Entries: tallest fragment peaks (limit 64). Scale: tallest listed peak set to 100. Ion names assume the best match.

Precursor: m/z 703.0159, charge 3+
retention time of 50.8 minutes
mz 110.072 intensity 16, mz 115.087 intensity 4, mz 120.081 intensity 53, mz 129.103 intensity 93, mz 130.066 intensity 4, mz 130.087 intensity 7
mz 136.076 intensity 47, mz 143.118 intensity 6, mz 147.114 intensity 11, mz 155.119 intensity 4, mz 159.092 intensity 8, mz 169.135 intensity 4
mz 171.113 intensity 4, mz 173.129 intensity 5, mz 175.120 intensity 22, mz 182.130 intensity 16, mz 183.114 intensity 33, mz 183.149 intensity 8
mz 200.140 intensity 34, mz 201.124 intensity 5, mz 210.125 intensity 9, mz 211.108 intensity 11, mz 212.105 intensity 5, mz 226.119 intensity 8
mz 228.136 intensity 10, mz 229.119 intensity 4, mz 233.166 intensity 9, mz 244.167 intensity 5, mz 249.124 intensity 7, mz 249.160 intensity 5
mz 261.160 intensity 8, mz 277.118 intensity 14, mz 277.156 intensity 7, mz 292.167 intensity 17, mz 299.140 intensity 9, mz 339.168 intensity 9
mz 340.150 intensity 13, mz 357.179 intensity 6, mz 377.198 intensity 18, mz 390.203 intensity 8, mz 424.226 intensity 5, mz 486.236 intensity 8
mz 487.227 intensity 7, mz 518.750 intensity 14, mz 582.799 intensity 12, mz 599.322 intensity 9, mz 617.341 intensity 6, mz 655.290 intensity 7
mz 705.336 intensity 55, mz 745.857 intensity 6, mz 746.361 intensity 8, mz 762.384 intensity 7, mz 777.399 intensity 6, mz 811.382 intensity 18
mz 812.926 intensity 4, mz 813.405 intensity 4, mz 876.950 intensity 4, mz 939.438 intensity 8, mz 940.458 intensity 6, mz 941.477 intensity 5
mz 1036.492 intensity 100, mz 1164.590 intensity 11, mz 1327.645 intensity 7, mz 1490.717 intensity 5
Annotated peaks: y1 = 175.120; y3 = 377.198; y5 = 655.290; y7 = 811.382; y8 = 939.438; y9 = 1036.492; y9 2+ = 518.750; y10 = 1164.590; y10 2+ = 582.799; y11 = 1327.645; y12 = 1490.717; y12 2+ = 745.857; y15 2+ = 940.458; b2 = 228.136; b3 = 357.179; b2-H2O = 210.125; b2-NH3 = 211.108; b3-H2O = 339.168; b3-NH3 = 340.150; b4-H2O = 486.236; b5-H2O = 599.322; b6-H2O = 762.384; a2 = 200.140; VE-CO internal = 201.124; PQ internal = 226.119; VE internal = 229.119; FI-CO internal = 233.166; EF-CO internal = 249.124; IY-CO internal = 249.160; FI internal = 261.160; EF internal = 277.118; IY internal = 277.156; YK internal = 292.167; EFI internal = 390.203; FIY internal = 424.226; imm(F) = 120.081; imm(Y) = 136.076; y12 2+ isotope = 746.361
Proposed peptide: QVEFIYYKPQGVYDAMR, very strong, 99%
Modifications: none
Elemental formula: C98H143N23O27S
Theoretical neutral mass: 2106.0244 Da
Precursor error: +0.7 ppm
Backbone bonds with an ion: 11 of 16
Measured neutral mass: 2106.026 Da
Stretches of unproven order: Q1-V2, F4-I5, G11-V12, Y13-D14, A15-M16

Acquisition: Proteins were cut into peptides with trypsin. These are HCD spectra.